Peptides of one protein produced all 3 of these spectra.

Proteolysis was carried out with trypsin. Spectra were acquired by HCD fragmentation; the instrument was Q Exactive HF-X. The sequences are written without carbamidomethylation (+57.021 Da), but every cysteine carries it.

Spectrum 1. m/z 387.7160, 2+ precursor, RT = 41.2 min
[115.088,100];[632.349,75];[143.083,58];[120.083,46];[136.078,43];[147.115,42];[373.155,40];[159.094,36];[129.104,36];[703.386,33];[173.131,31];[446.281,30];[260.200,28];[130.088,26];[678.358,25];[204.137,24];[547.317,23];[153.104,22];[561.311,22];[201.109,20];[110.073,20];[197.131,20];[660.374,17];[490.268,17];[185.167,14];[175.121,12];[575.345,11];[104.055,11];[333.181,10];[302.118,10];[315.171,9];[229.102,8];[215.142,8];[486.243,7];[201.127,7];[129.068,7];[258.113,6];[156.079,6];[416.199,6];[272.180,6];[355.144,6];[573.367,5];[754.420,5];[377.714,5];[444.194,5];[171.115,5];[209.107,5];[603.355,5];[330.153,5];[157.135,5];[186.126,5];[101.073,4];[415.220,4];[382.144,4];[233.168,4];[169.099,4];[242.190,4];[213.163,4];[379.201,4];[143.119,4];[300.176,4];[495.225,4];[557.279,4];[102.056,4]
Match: AAADWLK (prob. 99%)
Peak annotations:
| m/z | ion |
|---|---|
| 115.088 | a2 |
| 632.349 | y5 |
| 143.083 | b2 |
| 147.115 | y1 |
| 373.155 | ADW internal |
| 159.094 | imm W |
| 129.104 | y1-H2O |
| 703.386 | y6 |
| 446.281 | y3 |
| 260.200 | y2 |
| 130.088 | y1-NH3 |
| 561.311 | y4 |
| 302.118 | DW internal |
| 486.243 | ADWL internal |
| 258.113 | AAD internal |
| 272.180 | WL-CO internal |
| 444.194 | AADW internal |
| 186.126 | a3 |
| 242.190 | y2-H2O |
| 379.201 | prec-NH3²⁺ |
| 300.176 | WL internal |

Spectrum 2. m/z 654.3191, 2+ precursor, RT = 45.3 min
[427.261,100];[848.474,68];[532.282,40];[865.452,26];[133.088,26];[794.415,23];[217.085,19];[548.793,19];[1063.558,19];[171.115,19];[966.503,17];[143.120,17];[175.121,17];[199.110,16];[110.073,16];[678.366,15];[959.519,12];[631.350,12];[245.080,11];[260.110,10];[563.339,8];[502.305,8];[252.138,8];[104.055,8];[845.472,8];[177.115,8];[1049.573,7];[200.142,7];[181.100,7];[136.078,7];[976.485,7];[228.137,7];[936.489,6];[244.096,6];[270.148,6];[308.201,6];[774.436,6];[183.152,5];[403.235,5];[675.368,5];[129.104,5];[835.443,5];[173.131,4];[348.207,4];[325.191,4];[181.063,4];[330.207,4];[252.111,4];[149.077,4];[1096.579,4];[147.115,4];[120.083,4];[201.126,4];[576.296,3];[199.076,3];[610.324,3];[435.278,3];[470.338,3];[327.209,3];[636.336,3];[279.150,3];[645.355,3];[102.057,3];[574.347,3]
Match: DEPTAYEVLDR (prob. 99%)
Peak annotations:
| m/z | ion |
|---|---|
| 532.282 | y9²⁺ |
| 865.452 | y7 |
| 794.415 | y6 |
| 217.085 | a2 |
| 1063.558 | y9 |
| 966.503 | y8 |
| 175.121 | y1 |
| 631.350 | y5 |
| 245.080 | b2 |
| 502.305 | y4 |
| 252.138 | PTA-H2O internal |
| 136.078 | imm Y |
| 270.148 | PTA internal |
| 403.235 | y3 |
| 102.057 | imm E |

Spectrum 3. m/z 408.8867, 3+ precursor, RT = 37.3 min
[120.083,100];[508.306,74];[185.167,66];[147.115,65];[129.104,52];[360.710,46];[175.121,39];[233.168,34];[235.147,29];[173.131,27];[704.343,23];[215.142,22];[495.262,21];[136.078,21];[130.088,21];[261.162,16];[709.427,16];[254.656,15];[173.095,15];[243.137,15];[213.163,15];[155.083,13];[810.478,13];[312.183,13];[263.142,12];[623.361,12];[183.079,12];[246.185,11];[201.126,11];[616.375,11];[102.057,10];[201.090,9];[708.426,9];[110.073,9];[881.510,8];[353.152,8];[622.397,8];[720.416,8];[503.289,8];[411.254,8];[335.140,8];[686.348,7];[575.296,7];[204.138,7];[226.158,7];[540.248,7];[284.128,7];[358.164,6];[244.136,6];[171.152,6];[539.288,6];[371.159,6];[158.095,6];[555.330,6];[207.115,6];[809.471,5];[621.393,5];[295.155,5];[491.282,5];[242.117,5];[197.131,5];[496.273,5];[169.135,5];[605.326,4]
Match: FLEDPKGSFGK (prob. 99%)
Peak annotations:
| m/z | ion |
|---|---|
| 120.083 | imm F |
| 147.115 | y1 |
| 129.104 | y1-H2O |
| 360.710 | y7²⁺ |
| 233.168 | a2 |
| 495.262 | y5 |
| 130.088 | y1-NH3 |
| 261.162 | b2 |
| 312.183 | y6²⁺ |
| 623.361 | y6 |
| 102.057 | imm E |
| 720.416 | y7 |
| 204.138 | y2 |
| 358.164 | LED internal |
| 539.288 | y10²⁺ |

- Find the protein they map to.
  Glycine betaine ABC transporter substrate-binding protein (RAK27_16960, A0AAW9K3H3, Carnobacterium maltaromaticum).

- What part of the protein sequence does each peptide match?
  FLEDPKGSFGK (110-120), DEPTAYEVLDR (135-145), AAADWLK (169-175).

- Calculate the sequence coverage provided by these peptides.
  Sequence coverage is 10% (29 of 296 residues).